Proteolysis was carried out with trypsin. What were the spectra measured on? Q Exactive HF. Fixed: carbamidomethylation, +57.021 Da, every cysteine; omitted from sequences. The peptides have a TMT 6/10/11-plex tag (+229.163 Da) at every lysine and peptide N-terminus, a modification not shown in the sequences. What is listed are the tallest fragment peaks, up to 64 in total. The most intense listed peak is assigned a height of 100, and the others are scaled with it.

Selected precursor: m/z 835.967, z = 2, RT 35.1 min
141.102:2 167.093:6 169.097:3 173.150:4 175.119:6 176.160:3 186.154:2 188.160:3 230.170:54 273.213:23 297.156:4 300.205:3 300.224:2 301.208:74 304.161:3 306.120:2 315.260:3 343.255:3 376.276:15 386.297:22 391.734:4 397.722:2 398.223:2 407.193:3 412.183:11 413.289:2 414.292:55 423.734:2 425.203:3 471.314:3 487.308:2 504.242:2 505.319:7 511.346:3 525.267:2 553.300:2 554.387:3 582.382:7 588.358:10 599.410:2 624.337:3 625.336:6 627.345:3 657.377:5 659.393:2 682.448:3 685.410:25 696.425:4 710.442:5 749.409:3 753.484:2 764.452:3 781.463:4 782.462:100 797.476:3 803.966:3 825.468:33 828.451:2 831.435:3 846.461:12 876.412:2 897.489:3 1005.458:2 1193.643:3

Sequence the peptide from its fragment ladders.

Precursor m/z 835.967, charge 2+, neutral mass 1669.919 Da.

Stepping through the y ions from the C-terminus, beginning from water plus a proton (19.018):
y1 376.276: +357.258 = K(+229.16)
y2 505.319: +129.043 = E
y4 749.409: +244.090 = a mass that would fit M(+15.99) + P
y5 846.461: +97.052 = P
What is left from the last y ion to MH+: 824.47 = an open gap

The b series goes from the N-terminus, and its starting value is a proton (1.007):
b1 301.208: +300.201 = A with the terminal +229.16
b2 414.292: +113.084 = L/I
b3 511.346: +97.054 = P
b4 582.382: +71.036 = A
b5 710.442: +128.060 = Q
b6 825.468: +115.026 = D

Reading, N- to C-terminus: ALPAQDP[244.090 Da]EK (unresolved stretches are given as masses). L stands for leucine or isoleucine, which have the same mass.

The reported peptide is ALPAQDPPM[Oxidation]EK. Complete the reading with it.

- PM[Oxidation]: calculated 244.088, observed 244.090
The peptide's calculated mass is 1669.911 Da.

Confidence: firm
Peak assignments:
141.102 → int PA-CO
169.097 → int PA
230.170 → whole tag
273.213 → a1
297.156 → int PAQ
301.208 → b1
376.276 → y1
386.297 → a2
391.734 → y5-CH4SO++
412.183 → int PAQD
414.292 → b2
423.734 → y5++
487.308 → y2-H2O
505.319 → y2
511.346 → b3
554.387 → a4
582.382 → b4
588.358 → y3-CH4SO
682.448 → a5
685.410 → y4-CH4SO
710.442 → b5
749.409 → y4
782.462 → y5-CH4SO
797.476 → a6
803.966 → precursor-CH4SO++
825.468 → b6
828.451 → y5-H2O
846.461 → y5
897.489 → y6-CH4SO
1193.643 → y9-CH4SO